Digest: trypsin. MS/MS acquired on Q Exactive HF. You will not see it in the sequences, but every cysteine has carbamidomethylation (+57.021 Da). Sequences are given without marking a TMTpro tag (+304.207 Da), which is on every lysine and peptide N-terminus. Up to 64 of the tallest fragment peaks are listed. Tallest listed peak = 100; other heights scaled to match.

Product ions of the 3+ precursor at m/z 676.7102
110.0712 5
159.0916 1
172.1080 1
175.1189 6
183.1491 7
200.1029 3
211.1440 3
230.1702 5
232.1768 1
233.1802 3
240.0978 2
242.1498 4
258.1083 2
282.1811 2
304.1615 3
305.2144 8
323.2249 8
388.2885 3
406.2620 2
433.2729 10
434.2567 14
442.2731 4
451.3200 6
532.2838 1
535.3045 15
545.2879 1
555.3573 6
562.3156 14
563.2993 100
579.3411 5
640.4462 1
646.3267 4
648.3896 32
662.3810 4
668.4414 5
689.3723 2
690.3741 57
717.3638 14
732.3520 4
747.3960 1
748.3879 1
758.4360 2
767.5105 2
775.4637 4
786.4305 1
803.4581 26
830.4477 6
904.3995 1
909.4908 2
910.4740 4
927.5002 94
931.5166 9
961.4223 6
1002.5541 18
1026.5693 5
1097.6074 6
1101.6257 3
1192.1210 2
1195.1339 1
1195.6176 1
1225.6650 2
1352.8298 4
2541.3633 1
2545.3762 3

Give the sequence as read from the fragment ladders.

Precursor m/z 676.7102 at 3+ works out to 2027.109 Da neutral mass.

y ladder (C-terminus first), start = water + proton (19.018):
y1 175.1189: +156.1011 = R
y ion 532.2838: +357.1649 = an unread stretch
y ion 646.3267: +114.0429 = N
y ion 717.3638: +71.0371 = A
y ion 830.4477: +113.0839 = L/I
y ion 927.5002: +97.0525 = P
y ion 1026.5693: +99.0691 = V
y ion 1097.6074: +71.0381 = A
y ion 1225.6650: +128.0576 = Q
Spacing between the final y ion and MH+: 802.45 = an unread stretch

In the b series, reading runs from the N-terminus and begins at a proton (1.007):
b1 433.2729: +432.2656 = Q with the terminal +304.21
b2 562.3156: +129.0427 = E
b3 690.3741: +128.0585 = Q
b4 803.4581: +113.0840 = L/I
b5 931.5166: +128.0585 = Q
b6 1002.5541: +71.0375 = A
b7 1101.6257: +99.0716 = V

So far the sequence reads QEQLQAVPLAN(357.1649 Da)R, with masses in place of the unread parts. L = Leu or Ile.

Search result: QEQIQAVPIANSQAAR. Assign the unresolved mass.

357.1649 = SQAA (calculated 357.165)
The peptide's calculated mass is 2027.108 Da.

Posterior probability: 99%
Peaks accounted for: 172.1080 QA-28 internal; 175.1189 y1; 183.1491 PI-28 internal; 200.1029 QA internal; 211.1440 PI internal; 240.0978 EQ-18 internal; 242.1498 QI internal; 258.1083 EQ internal; 282.1811 PIA internal; 305.2144 intact tag; 433.2729 b1; 532.2838 y5; 545.2879 b2-17; 562.3156 b2; 646.3267 y6; 662.3810 a3; 690.3741 b3; 717.3638 y7; 775.4637 a4; 786.4305 b4-17; 803.4581 b4; 830.4477 y8; 909.4908 y9-18; 910.4740 y9-17; 927.5002 y9; 931.5166 b5; 1002.5541 b6; 1026.5693 y10; 1097.6074 y11; 1101.6257 b7; 1225.6650 y12